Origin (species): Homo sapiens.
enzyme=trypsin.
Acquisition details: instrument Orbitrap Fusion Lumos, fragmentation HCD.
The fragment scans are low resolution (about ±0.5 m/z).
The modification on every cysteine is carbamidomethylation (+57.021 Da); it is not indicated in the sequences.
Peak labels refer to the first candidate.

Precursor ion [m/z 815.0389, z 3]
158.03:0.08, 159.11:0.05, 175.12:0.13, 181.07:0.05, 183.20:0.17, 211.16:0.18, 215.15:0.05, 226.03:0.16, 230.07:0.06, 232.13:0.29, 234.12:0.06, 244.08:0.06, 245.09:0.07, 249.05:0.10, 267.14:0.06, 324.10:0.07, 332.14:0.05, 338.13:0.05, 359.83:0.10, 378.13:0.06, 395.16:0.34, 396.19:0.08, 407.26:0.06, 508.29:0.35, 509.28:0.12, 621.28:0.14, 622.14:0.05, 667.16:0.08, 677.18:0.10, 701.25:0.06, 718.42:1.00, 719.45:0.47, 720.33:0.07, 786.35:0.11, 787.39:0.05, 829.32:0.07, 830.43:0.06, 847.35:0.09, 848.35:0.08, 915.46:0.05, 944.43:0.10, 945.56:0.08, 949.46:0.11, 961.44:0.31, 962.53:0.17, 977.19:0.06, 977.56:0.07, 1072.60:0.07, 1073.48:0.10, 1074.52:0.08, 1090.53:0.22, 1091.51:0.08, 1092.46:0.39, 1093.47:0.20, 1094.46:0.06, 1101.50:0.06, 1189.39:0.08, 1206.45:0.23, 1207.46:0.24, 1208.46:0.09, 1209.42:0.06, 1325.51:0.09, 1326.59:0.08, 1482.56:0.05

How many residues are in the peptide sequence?
Residues: 19.

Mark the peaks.
y1 175.12, y2 232.13, y3 395.16, y4 508.29, y5 621.28, y6 718.42, y6^2 359.83, y7 847.35, y8 961.44, y9 1090.53, b3^2 226.03, b8 1092.46, b9 1206.45, b10^2 677.18, b11 1482.56, y1-17 158.03, y2-17 215.15, y3-17 378.13, y8-17 944.43, y9-18 1072.60, y9-17 1073.48, a2 267.14, a6 786.35, a7 949.46, a10 1325.51, y3 iso1 396.19, y4 iso1 509.28, y5 iso1 622.14, y6 iso1 719.45, y8-17 iso1 945.56, y8 iso1 962.53, y9-17 iso1 1074.52, y9 iso1 1091.51, b8 iso1 1093.47

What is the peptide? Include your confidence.
MYRDTFYDNFENEPILYGR
Chance of being right: 99%
Next best: -

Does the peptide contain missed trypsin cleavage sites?
missed=1; after R3.

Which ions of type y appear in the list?
y1, y2, y3, y4, y5, y6, y7, y8 and y9.

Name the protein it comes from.
DNA dC->dU-editing enzyme APOBEC-3D (APOBEC3D, Q96AK3), residues 12 to 30; it is shared, with other genes numbering 1.

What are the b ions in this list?
b3, b8, b9, b10 and b11.